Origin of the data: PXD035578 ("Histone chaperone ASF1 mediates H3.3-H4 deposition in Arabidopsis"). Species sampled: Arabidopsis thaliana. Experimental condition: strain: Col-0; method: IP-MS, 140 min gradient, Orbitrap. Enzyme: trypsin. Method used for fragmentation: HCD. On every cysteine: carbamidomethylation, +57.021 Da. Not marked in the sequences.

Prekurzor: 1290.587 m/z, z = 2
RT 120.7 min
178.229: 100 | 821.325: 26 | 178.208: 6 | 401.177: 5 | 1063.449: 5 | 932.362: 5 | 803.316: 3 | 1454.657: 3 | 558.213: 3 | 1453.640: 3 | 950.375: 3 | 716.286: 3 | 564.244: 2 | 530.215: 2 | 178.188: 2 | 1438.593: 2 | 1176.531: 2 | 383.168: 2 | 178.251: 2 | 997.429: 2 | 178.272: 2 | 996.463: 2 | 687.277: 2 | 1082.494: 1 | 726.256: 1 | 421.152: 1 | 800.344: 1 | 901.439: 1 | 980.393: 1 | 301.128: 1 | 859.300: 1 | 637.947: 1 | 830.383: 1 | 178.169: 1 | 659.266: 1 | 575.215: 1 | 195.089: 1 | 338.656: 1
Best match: VNDDTNQLNIYNILEPCYHGTS (prob. 90%)
Elemental formula: C110H166N30O40S | Monoisotopic mass: 2579.1598 Da | Bond coverage: 8 of 21 | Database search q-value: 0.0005
Fragment matches:
| m/z | ion |
|---|---|
| 383.168 | y4-H2O |
| 401.177 | y4 |
| 421.152 | internal-PCY |
| 558.213 | internal-PCYH |
| 564.244 | y5 |
| 659.266 | b6 |
| 716.286 | internal-PCYHGT |
| 803.316 | y7-H2O |
| 821.325 | y7 |
| 932.362 | y8-H2O |
| 950.375 | y8 |
| 997.429 | b9-NH3 |
| 1063.449 | y9 |
| 1176.531 | y10 |
| 1453.640 | y12 |